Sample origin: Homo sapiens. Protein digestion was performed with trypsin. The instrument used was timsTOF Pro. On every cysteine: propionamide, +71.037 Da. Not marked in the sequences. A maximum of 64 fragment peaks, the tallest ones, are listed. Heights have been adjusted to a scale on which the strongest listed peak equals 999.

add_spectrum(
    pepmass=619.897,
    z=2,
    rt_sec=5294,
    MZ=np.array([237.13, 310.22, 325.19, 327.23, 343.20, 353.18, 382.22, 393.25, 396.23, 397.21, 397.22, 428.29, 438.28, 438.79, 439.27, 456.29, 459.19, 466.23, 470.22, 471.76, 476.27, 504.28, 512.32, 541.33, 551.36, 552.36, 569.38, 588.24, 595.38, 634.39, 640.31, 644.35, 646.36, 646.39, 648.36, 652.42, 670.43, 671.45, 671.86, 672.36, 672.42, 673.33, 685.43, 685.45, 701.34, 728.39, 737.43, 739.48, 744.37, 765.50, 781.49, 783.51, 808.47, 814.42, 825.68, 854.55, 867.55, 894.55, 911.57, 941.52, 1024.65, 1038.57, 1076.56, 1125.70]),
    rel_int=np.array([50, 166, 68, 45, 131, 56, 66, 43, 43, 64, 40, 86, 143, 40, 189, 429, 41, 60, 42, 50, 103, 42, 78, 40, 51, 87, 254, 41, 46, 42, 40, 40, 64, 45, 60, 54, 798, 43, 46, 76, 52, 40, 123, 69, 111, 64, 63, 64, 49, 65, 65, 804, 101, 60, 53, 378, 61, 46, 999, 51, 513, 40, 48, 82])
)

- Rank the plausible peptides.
  * LTLGALTLPLAR (very high, 99%)

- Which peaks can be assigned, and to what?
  [(310.22, "b3-H2O"), (438.28, "b5-H2O"), (439.27, "y4-NH3"), (456.29, "y4"), (551.36, "b6-H2O"), (552.36, "y5-NH3"), (569.38, "b6"), (652.42, "y6-H2O"), (670.43, "b7"), (765.50, "b8-H2O"), (783.51, "b8"), (854.55, "y8"), (894.55, "y9-NH3"), (911.57, "y9"), (1024.65, "y10"), (1125.70, "y11")]

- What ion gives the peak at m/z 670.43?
  The identity of the m/z 670.43 peak is b7: the first 7 residues (LTLGALT), charge 1+.

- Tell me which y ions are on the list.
  y4, y8, y9, y10 and y11.

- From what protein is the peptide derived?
  Extended synaptotagmin-1 (ESYT1, Q9BSJ8), residues 552 to 563.